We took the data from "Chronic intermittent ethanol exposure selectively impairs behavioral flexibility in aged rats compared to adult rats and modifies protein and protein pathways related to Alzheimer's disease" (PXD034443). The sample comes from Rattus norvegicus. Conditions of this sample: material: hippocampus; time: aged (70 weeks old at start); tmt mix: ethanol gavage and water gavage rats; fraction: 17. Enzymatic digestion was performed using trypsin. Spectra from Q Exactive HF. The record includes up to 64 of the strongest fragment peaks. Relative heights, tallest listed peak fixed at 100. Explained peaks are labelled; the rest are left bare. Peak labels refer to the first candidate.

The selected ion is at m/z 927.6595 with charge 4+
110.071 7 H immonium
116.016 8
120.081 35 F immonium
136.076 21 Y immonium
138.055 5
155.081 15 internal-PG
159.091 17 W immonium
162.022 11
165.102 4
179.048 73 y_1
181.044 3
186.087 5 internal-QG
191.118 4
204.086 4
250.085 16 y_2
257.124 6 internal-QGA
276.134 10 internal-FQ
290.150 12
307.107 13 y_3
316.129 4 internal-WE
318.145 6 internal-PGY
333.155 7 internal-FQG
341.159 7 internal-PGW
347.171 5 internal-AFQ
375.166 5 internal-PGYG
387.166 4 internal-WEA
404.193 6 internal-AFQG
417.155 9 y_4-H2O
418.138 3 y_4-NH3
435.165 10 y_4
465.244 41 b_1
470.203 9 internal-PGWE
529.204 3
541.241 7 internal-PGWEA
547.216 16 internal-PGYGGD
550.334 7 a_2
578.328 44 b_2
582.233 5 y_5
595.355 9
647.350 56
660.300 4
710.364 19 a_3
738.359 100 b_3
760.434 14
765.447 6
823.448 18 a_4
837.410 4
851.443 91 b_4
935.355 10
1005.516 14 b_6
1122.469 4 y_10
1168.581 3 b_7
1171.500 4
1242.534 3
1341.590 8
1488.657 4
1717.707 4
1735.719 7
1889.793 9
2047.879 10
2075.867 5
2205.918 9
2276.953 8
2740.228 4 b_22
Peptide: [TMTpro]-C[Carbamidomethyl]LC[Carbamidomethyl]LPGYGGDLC[Carbamidomethyl]DVGLHFC[Carbamidomethyl]SPGWEAFQGAC[Carbamidomethyl]
Est. probability: 90%
Mods: a TMTpro tag on the N-terminus, carbamidomethylation on C1, carbamidomethylation on C3, carbamidomethylation on C12, carbamidomethylation on C19 and carbamidomethylation on C30
Chemical formula: C155[13C]7H236N40[15N]2O48S5
Theoretical neutral mass: 3706.6096 Da
Precursor error: -0.2 ppm
Matched intensity: 74%
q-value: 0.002
Precursor neutral mass: 3706.609 Da
Residues whose order the peaks leave open: P5-G6, G8-S20, P21-G22, W23-A25